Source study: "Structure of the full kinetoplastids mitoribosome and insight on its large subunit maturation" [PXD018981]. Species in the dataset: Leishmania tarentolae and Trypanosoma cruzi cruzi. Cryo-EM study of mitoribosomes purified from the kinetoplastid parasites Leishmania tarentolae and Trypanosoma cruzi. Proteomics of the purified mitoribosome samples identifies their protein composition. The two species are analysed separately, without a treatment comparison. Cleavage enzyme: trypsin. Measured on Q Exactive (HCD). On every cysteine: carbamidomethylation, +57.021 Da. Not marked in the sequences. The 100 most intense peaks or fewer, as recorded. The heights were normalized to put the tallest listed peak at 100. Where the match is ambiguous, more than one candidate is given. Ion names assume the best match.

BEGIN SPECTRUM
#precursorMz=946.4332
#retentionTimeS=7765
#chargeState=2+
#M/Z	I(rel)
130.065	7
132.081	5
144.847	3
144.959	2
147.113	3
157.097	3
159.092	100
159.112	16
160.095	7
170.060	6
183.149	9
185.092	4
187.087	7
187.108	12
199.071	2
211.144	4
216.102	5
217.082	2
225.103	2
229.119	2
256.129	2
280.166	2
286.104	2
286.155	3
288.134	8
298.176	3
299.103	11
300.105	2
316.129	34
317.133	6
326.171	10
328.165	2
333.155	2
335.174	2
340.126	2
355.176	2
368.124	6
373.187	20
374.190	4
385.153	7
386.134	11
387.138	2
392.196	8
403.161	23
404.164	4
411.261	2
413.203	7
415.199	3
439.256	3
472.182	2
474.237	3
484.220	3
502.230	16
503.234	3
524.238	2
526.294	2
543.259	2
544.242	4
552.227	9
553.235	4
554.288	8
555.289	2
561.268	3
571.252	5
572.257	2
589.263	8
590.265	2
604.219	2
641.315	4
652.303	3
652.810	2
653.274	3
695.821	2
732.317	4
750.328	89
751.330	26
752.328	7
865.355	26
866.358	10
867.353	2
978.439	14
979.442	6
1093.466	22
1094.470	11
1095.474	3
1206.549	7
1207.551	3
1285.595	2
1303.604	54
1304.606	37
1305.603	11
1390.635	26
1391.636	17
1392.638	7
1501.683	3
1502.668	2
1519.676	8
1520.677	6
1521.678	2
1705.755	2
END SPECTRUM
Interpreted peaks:
147.113  y1 +K
335.174  y3 +GM
392.196  y4 +G
552.227  y5 +C
653.274  y6 +T
750.328  y7 +P
865.355  y8 +D
978.439  y9 +I
1093.466  y10 +D
1206.549  y11 +I
1303.604  y12 +P
652.303  y12^2+
1390.635  y13 +S
695.821  y13^2+
1519.676  y14 +E
1705.755  y15 +W
187.108  b2 +SV
373.187  b3 +W
502.230  b4 +E
589.263  b5 +S
732.317  y7-18
1285.595  y12-18
355.176  b3-18
484.220  b4-18
571.252  b5-18
159.112  a2
474.237  a4
561.268  a5
157.097  internal SP-28
183.149  internal PI-28
185.092  internal SP
199.071  internal ES-18
211.144  internal PI
217.082  internal ES
229.119  internal ID
280.166  internal SPI-18
286.155  internal VW
288.134  internal WE-28
298.176  internal SPI
316.129  internal WE
326.171  internal PID
385.153  internal WES-18
403.161  internal WES
413.203  internal SPID
415.199  internal VWE
439.256  internal PIDI
604.219  internal PTCGGM
159.092  immonium W
160.095  immonium W iso1
317.133  internal WE iso1
374.190  b3 iso1
404.164  internal WES iso1
503.234  b4 iso1
553.235  y5 iso1
572.257  b5-18 iso1
590.265  b5 iso1
652.810  y12^2+ iso1
751.330  y7 iso1
752.328  y7 iso2
866.358  y8 iso1
979.442  y9 iso1
1094.470  y10 iso1
1095.474  y10 iso2
1207.551  y11 iso1
1304.606  y12 iso1
1305.603  y12 iso2
1391.636  y13 iso1
1392.638  y13 iso2
1520.677  y14 iso1
1521.678  y14 iso2
Peptide call: SVWESPIDIDPTCGGMK 99%
Modifications: only the fixed ones; Precursor mass error: +1.4 ppm; Share of listed intensity explained: 88%; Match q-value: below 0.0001; Source protein: Large ribosomal subunit protein uL29m (LtaPh_0402500, A0A640K7U3); Protein's organism: Leishmania tarentolae; Neutral mass: 1890.852 Da; Residues the ladder does not order: S1-V2, G15-M16